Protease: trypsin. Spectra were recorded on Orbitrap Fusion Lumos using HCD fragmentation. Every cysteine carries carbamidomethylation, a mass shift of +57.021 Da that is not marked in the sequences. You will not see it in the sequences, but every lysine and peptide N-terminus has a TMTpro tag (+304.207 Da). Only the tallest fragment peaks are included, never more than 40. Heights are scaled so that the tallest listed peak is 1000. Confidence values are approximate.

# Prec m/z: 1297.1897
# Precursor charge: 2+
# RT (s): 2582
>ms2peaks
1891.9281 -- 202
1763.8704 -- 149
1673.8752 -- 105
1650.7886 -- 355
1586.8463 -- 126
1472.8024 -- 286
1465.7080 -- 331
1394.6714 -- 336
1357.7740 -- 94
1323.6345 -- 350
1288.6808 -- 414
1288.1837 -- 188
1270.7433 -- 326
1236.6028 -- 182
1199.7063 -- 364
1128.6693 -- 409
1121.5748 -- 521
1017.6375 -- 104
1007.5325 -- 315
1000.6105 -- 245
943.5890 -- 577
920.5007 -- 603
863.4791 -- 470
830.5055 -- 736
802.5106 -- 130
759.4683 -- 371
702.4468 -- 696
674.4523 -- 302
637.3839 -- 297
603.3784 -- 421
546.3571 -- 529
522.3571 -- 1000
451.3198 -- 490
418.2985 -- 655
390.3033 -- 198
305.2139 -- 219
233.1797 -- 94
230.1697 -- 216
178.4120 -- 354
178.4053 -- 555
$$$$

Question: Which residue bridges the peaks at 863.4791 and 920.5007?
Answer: Subtraction gives 57.0216, which matches the residue mass of glycine (G) (57.0215).

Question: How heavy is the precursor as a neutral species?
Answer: 2592.365 Da, where the mass equals 2 times (m/z − 1.00728).

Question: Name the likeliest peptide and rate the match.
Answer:
#1 LQGVGALGQAASDNSGPEDAK | 99%

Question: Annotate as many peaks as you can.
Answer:
- 522.3571: y(2)
- 830.5055: b(6)
- 702.4468: b(4)
- 418.2985: b(1)
- 920.5007: y(6)
- 943.5890: b(7)
- 546.3571: b(2)
- 1121.5748: y(8)
- 451.3198: y(1)
- 863.4791: y(5)
- 603.3784: b(3)
- 1288.6808: precursor-NH3 2+
- 1128.6693: b(9)
- 759.4683: b(5)
- 1199.7063: b(10)
- 1650.7886: y(14)
- 1323.6345: y(10)
- 1394.6714: y(11)
- 1465.7080: y(12)
- 1270.7433: b(11)
- 1007.5325: y(7)
- 674.4523: a(4)
- 637.3839: y(3)
- 1472.8024: b(13)
- 1000.6105: b(8)
- 305.2139: tag ion
- 1891.9281: y(17)
- 390.3033: a(1)
- 1288.1837: precursor-H2O 2+
- 1236.6028: y(9)
- 1763.8704: y(15)
- 802.5106: a(6)
- 1586.8463: b(14)
- 1673.8752: b(15)
- 1357.7740: b(12)